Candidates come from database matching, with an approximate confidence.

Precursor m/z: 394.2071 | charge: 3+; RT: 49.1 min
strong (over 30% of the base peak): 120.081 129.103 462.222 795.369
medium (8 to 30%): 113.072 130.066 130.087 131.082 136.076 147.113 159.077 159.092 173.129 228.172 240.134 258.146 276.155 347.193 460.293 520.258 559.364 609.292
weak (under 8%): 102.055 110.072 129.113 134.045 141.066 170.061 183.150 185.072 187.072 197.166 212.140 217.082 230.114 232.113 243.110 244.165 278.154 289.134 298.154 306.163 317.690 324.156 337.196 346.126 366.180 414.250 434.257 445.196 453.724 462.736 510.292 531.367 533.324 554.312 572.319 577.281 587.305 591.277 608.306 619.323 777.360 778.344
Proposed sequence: GTVKWFN[+0.9840]AEK
Certainty: 0.99
Modified residues: deamidation on N7; Formula: C55H81N13O16; Calculated mass: 1179.5924 Da; Mass error: +6.0 ppm; Bond coverage: 8 of 9; Protein match: Cold-shock protein (GXM18_07700, A0ABX6J5K1); Location: 4-13; Taxon: Blautia producta; Precursor neutral mass: 1179.599 Da; Order not fixed by the main ion series: G1-T2
Fragment matches: 102.055 -> imm(E), 120.081 -> imm(F), 129.103 -> y1-H2O, 130.066 -> y2-NH3²⁺, 130.087 -> y1-NH3, 131.082 -> a2, 141.066 -> b2-H2O, 147.113 -> y1, 159.077 -> b2, 159.092 -> imm(W), 187.072 -> internal N[+0.9840]A, 228.172 -> internal VK, 240.134 -> b3-H2O, 258.146 -> b3, 276.155 -> y2, 278.154 -> b5-NH3²⁺, 347.193 -> y3, 414.250 -> internal VKW, 445.196 -> y4-NH3, 453.724 -> y7-NH3²⁺, 462.222 -> y4, 554.312 -> b5-H2O, 572.319 -> b5, 577.281 -> internal KWFN[+0.9840], 591.277 -> y5-H2O, 609.292 -> y5, 777.360 -> y6-H2O, 778.344 -> y6-NH3, 795.369 -> y6

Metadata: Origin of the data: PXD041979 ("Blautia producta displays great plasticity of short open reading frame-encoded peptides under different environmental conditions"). The biological material was derived from Blautia producta ATCC 27340 = DSM 2950. Cells were lysed by freeze-thaw in guanidine buffer. Large proteins were depleted by ACN precipitation with NaCl/TFA (acidic) or TEAB (basic). Samples were trypsin-digested for bottom-up C18 nanoLC-MS/MS (Q Exactive Plus, DDA HCD) or run intact by top-down C4 LC-FAIMS-MS/MS (Orbitrap Fusion Lumos). Sample conditions: strain: DSM 2950; genome: CP039126; material: cells; time: exponential phase; medium: YCFA; extract: low-molecular-weight fraction, basic depletion (ACN/TEAB). Proteolysis: trypsin. Fragmentation method: HCD.